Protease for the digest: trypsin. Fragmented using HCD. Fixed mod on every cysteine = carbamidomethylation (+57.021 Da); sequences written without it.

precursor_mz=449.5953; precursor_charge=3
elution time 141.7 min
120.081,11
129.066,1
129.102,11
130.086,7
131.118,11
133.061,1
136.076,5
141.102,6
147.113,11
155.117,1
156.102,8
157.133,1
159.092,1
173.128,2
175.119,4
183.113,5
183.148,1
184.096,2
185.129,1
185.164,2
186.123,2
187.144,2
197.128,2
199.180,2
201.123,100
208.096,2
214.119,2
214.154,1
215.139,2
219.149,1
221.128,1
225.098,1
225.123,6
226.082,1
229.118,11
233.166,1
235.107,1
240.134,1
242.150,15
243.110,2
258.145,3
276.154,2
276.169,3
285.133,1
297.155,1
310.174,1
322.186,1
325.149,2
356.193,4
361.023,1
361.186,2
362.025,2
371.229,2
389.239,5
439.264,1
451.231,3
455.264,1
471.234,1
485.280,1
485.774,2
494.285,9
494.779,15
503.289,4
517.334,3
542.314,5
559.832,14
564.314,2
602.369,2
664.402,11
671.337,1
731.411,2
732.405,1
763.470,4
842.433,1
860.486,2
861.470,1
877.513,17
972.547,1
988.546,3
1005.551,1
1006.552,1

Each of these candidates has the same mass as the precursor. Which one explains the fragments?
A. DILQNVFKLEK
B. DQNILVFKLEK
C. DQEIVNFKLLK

Answer: A

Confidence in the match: 99%
Marked peaks: 201.12 [a2]; 877.51 [y7]; 494.78 [y8-NH3 2+]; 242.15 [internal-LQ]; 559.83 [y9 2+]; 120.08 [immonium F]; 129.10 [y1-H2O]; 229.12 [b2]; 147.11 [y1]; 664.40 [y5]; 494.29 [y8-H2O 2+]; 130.09 [y1-NH3]; 389.24 [y3]; 503.29 [y8 2+]; 356.19 [internal-LQN]; 763.47 [y6]; 517.33 [y4]; 258.15 [y2-H2O]; 988.55 [y8-NH3]; 276.17 [internal-FK]; 186.12 [internal-NV-CO]; 361.19 [internal-NVF]; 860.49 [y7-NH3]; 243.11 [internal-QN]; 276.15 [y2]; 214.12 [internal-NV]; 371.23 [y3-H2O]; 439.26 [y7 2+]; 455.26 [internal-LQNV]; 214.15 [internal-LQ-CO]